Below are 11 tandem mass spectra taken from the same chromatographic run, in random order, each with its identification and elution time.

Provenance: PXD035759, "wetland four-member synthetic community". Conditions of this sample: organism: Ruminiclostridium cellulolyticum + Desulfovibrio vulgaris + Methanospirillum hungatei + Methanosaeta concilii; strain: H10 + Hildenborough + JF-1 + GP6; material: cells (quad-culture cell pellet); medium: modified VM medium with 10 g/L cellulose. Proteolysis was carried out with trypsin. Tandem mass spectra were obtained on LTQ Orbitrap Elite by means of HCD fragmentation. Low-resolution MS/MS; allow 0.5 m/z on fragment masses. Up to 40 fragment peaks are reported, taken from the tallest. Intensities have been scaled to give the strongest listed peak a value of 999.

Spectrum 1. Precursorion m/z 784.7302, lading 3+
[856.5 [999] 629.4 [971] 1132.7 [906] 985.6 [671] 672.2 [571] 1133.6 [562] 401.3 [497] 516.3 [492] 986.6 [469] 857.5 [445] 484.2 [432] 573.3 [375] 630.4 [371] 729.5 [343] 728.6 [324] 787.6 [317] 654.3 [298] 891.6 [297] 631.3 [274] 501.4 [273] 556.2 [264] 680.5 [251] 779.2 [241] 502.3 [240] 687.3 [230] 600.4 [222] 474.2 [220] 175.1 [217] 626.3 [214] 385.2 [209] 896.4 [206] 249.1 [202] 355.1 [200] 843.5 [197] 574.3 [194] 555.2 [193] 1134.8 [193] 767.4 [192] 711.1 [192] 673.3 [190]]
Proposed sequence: EGDTVAVGGSM[Oxidation]SLFEAGVIDLLR
Confidence in the match: very high, 99%
Annotated peaks: 175.1 = y1, 401.3 = y3, 516.3 = y4, 629.4 = y5, 728.6 = y6, 856.5 = y8, 985.6 = y9, 1132.7 = y10, 573.3 = b6, 672.2 = b7, 729.5 = b8, 767.4 = y7-H2O, 385.2 = b4-H2O, 556.2 = b6-NH3, 654.3 = b7-H2O, 474.2 = a5, 630.4 = y5 13C, 673.3 = b7 13C, 857.5 = y8 13C, 986.6 = y9 13C, 1133.6 = y10 13C
Eluted at 52.8 min

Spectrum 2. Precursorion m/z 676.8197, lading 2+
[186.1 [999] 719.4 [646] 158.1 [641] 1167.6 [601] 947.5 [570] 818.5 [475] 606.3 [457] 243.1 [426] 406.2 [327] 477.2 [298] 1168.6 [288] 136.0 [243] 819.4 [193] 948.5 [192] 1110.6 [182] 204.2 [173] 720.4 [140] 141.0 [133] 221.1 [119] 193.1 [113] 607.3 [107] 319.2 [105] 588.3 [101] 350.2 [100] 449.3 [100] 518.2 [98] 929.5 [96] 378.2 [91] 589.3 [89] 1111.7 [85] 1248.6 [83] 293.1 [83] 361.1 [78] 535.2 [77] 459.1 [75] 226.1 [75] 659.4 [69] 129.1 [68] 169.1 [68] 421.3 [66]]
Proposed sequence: NAGYEVIEASDGK
Confidence in the match: very high, 99%
Annotated peaks: 204.2 = y2, 319.2 = y3, 477.2 = y5, 606.3 = y6, 719.4 = y7, 818.5 = y8, 947.5 = y9, 1110.6 = y10, 1167.6 = y11, 186.1 = b2, 243.1 = b3, 535.2 = b5, 129.1 = y1-H2O, 459.1 = y5-H2O, 588.3 = y6-H2O, 169.1 = b2-NH3, 226.1 = b3-NH3, 518.2 = b5-NH3, 158.1 = a2, 378.2 = a4, 406.2 = y4 or b4, 929.5 = y9-H2O or b9-H2O, 136.0 = imm(Y), 607.3 = y6 13C, 720.4 = y7 13C, 819.4 = y8 13C, 948.5 = y9 13C, 1111.7 = y10 13C, 1168.6 = y11 13C
Eluted at 22.3 min

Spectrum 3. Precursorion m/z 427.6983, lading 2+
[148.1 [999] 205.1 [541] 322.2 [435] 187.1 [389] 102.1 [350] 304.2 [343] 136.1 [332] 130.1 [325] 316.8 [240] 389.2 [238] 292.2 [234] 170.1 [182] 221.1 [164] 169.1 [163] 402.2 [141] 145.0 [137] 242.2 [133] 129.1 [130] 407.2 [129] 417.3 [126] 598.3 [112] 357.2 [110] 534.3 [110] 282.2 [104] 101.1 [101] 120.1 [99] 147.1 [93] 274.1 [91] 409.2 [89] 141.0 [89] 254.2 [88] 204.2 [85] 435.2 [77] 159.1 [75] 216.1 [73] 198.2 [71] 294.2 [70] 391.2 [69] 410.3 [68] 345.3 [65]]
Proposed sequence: YGTIQSGE
Confidence in the match: very high, 99%
Annotated peaks: 148.1 = y1, 205.1 = y2, 292.2 = y3, 221.1 = b2, 322.2 = b3, 435.2 = b4, 130.1 = y1-H2O, 274.1 = y3-H2O, 402.2 = y4-H2O, 304.2 = b3-H2O, 417.3 = b4-H2O, 294.2 = a3, 407.2 = a4
Eluted at 14.5 min

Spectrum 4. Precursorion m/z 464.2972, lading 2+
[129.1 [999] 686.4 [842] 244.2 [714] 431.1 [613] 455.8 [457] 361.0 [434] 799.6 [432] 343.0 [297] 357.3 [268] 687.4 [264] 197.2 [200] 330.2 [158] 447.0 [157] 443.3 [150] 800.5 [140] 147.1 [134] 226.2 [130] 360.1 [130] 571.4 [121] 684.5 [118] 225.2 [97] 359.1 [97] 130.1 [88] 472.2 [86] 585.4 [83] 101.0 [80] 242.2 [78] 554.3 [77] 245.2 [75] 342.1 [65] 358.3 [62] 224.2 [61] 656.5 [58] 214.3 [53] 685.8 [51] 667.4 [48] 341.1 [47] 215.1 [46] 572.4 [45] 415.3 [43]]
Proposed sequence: KITIDLPK
Confidence in the match: very high, 99%
Annotated peaks: 147.1 = y1, 244.2 = y2, 357.3 = y3, 472.2 = y4, 585.4 = y5, 686.4 = y6, 799.6 = y7, 242.2 = b2, 571.4 = b5, 684.5 = b6, 129.1 = y1-H2O, 226.2 = y2-H2O, 224.2 = b2-H2O, 225.2 = b2-NH3, 554.3 = b5-NH3, 667.4 = b6-NH3, 101.0 = a1, 214.3 = a2, 656.5 = a6, 358.3 = y3 13C, 572.4 = b5 13C, 687.4 = y6 13C, 800.5 = y7 13C
Eluted at 25.9 min

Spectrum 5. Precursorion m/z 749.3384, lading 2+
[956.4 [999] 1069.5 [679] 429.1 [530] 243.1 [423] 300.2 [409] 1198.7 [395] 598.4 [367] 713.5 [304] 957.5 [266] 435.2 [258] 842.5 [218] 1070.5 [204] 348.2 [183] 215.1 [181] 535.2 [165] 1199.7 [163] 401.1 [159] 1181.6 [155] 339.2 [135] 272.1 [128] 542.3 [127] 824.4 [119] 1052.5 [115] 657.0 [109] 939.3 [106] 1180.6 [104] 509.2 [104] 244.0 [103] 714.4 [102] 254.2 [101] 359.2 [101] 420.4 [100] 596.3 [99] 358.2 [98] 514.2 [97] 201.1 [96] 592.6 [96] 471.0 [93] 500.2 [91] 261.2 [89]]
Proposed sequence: ADIEINEDYSSNK
Confidence in the match: very high, 99%
Annotated peaks: 261.2 = y2, 348.2 = y3, 435.2 = y4, 598.4 = y5, 713.5 = y6, 842.5 = y7, 956.4 = y8, 1069.5 = y9, 535.2 = y9(2+), 1198.7 = y10, 300.2 = b3, 429.1 = b4, 542.3 = b5, 243.1 = y2-H2O, 824.4 = y7-H2O, 939.3 = y8-NH3, 1052.5 = y9-NH3, 1180.6 = y10-H2O, 1181.6 = y10-NH3, 272.1 = a3, 714.4 = y6 13C, 957.5 = y8 13C, 1070.5 = y9 13C, 1199.7 = y10 13C
Eluted at 23.0 min

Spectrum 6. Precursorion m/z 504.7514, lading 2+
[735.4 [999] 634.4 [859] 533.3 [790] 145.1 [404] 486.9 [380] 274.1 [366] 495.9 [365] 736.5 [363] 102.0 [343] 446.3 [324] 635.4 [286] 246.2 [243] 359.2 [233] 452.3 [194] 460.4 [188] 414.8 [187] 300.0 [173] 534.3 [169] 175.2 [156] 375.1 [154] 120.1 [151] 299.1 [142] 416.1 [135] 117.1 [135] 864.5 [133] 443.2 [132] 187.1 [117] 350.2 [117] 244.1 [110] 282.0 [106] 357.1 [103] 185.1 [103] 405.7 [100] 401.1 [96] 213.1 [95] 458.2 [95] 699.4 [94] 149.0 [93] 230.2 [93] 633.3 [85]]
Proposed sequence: SGETTSSIAR
Confidence in the match: very high, 99%
Annotated peaks: 175.2 = y1, 359.2 = y3, 446.3 = y4, 533.3 = y5, 634.4 = y6, 735.4 = y7, 864.5 = y8, 145.1 = b2, 274.1 = b3, 375.1 = b4, 357.1 = b4-H2O, 458.2 = b5-H2O, 117.1 = a2, 246.2 = y2 or a3, 495.9 = p-H2O(2+), 534.3 = y5 13C, 635.4 = y6 13C, 736.5 = y7 13C
Eluted at 10.1 min

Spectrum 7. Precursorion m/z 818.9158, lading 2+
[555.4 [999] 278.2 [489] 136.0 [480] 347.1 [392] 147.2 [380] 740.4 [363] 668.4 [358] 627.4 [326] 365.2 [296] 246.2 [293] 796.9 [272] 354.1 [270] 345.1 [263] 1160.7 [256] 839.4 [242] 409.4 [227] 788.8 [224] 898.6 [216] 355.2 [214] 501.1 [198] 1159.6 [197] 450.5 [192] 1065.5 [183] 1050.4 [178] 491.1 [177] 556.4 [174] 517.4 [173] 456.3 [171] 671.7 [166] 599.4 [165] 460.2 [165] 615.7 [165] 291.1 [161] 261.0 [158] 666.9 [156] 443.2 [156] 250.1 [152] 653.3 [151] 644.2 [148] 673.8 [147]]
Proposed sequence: YNSLNM[Oxidation]DDIPLVVK
Confidence in the match: very high, 99%
Annotated peaks: 147.2 = y1, 246.2 = y2, 345.1 = y3, 555.4 = y5, 668.4 = y6, 898.6 = y8, 1159.6 = y10, 278.2 = b2, 365.2 = b3, 261.0 = b2-NH3, 347.1 = b3-H2O, 460.2 = b4-H2O, 1065.5 = b9-NH3, 250.1 = a2, 556.4 = y5 13C
Eluted at 39.7 min

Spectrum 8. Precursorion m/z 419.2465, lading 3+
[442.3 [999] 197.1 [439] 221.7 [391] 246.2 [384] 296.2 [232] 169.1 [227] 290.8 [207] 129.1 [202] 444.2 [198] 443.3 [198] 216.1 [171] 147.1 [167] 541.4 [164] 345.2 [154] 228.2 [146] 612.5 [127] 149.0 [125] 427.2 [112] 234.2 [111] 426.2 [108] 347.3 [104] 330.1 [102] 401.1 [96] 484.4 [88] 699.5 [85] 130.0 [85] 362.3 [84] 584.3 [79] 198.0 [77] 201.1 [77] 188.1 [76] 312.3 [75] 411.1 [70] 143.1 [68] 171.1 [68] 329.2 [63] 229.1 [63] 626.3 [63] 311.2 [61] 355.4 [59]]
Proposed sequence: NTLDLSAVPVVK
Confidence in the match: very high, 99%
Annotated peaks: 147.1 = y1, 246.2 = y2, 345.2 = y3, 442.3 = y4, 221.7 = y4(2+), 541.4 = y5, 612.5 = y6, 699.5 = y7, 216.1 = b2, 329.2 = b3, 444.2 = b4, 129.1 = y1-H2O, 228.2 = y2-H2O, 311.2 = b3-H2O, 312.3 = b3-NH3, 426.2 = b4-H2O, 427.2 = b4-NH3, 626.3 = b6-H2O, 188.1 = a2, 443.3 = y4 13C
Eluted at 37.7 min

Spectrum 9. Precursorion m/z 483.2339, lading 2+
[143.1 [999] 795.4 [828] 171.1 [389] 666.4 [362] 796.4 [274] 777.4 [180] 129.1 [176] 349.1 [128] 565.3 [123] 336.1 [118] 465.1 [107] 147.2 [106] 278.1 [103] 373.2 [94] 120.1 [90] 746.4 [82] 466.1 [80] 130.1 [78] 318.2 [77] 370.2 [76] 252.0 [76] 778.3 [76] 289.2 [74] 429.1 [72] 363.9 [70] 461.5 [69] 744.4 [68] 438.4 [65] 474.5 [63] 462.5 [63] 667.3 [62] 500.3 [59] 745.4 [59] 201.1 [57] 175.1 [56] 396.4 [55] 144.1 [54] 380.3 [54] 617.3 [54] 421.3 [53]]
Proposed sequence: AVETSEAMK
Confidence in the match: very high, 99%
Annotated peaks: 147.2 = y1, 278.1 = y2, 349.1 = y3, 565.3 = y5, 666.4 = y6, 795.4 = y7, 171.1 = b2, 617.3 = b6, 129.1 = y1-H2O, 777.4 = y7-H2O, 143.1 = a2, 373.2 = a4, 667.3 = y6 13C, 796.4 = y7 13C
Eluted at 10.6 min

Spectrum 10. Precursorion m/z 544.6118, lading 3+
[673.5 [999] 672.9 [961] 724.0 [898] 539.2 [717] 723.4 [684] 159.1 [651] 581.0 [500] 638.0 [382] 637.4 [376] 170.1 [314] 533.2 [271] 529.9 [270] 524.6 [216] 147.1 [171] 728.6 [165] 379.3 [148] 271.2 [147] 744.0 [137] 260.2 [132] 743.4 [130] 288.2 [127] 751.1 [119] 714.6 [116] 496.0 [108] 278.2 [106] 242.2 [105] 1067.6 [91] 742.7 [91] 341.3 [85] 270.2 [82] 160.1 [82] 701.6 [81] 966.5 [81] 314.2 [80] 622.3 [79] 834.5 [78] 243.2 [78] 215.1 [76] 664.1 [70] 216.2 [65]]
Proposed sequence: WTALAVRPDQDTMK
Confidence in the match: very high, 99%
Annotated peaks: 147.1 = y1, 278.2 = y2, 379.3 = y3, 622.3 = y5, 834.5 = y7, 496.0 = y8(2+), 581.0 = y10(2+), 637.4 = y11(2+), 672.9 = y12(2+), 723.4 = y13(2+), 288.2 = b2, 743.4 = b13(2+), 664.1 = y12-H2O(2+), 714.6 = y13-H2O(2+), 270.2 = b2-H2O, 341.3 = b3-H2O, 260.2 = a2 or y2-H2O, 159.1 = imm(W)
Eluted at 30.4 min

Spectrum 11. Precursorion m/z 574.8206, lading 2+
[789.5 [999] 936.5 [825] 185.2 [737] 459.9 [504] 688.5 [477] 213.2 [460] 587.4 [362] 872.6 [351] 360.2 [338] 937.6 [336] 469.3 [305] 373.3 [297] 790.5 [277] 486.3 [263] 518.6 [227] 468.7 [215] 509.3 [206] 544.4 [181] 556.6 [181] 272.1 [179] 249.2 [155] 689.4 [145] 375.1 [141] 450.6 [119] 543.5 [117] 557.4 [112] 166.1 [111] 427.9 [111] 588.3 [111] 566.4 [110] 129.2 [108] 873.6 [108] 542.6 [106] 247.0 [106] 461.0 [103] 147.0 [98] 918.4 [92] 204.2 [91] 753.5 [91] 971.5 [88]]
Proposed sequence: IVM[Oxidation]TTTITPR
Confidence in the match: very high, 99%
Annotated peaks: 272.1 = y2, 373.3 = y3, 486.3 = y4, 587.4 = y5, 688.5 = y6, 789.5 = y7, 936.5 = y8, 468.7 = y8(2+), 518.6 = y9(2+), 213.2 = b2, 360.2 = b3, 509.3 = y9-H2O(2+), 544.4 = b5-H2O, 185.2 = a2, 588.3 = y5 13C, 689.4 = y6 13C, 790.5 = y7 13C, 937.6 = y8 13C
Eluted at 17.1 min